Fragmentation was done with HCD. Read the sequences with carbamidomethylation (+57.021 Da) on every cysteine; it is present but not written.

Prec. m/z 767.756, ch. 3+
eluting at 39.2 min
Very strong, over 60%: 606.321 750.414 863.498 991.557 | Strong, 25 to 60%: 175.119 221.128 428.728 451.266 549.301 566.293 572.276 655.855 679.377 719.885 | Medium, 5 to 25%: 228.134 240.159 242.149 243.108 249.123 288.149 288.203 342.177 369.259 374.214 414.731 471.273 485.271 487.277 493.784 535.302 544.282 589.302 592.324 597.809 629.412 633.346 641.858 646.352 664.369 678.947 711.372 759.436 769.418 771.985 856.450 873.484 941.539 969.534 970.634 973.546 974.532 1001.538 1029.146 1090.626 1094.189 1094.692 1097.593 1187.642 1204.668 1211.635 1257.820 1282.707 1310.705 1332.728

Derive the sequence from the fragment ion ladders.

The neutral mass is 2300.246 Da for the 3+ precursor at m/z 767.756.

Stepping through the y ions from the C-terminus, beginning from water plus a proton (19.018):
y1 175.119: +156.101 = R
y2 288.203: +113.084 = L/I
y3 451.266: +163.063 = Y
y4 566.293: +115.027 = D
y5 679.377: +113.084 = L/I
y6 750.414: +71.037 = A
y7 863.498: +113.084 = L/I
y8 991.557: +128.059 = Q
y9 1090.626: +99.069 = V
y10 1204.668: +114.042 = N
y11 1332.728: +128.060 = Q
Going from the last y ion to the whole peptide (MH+): 968.53 = a stretch of undetermined residues

Sequence with mass gaps: (968.53 Da)QNVQLALDYLR. Read L as L or I.

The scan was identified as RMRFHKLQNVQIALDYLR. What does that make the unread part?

968.53: RMRFHKL, 968.549 by calculation
Calculated mass 2300.269 Da; observed 2300.246 Da.

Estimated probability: 90%
Assigned peaks: 175.12 y1, 228.13 internal VQ, 242.15 internal LQ, 243.11 internal QN, 288.15 b2, 288.20 y2, 342.18 internal QNV, 451.27 y3, 487.28 y8-H2O++, 566.29 y4, 572.28 internal MRFH, 679.38 y5, 750.41 y6, 863.50 y7, 973.55 y8-H2O, 974.53 y8-NH3, 991.56 y8, 1090.63 y9, 1187.64 y10-NH3, 1204.67 y10, 1332.73 y11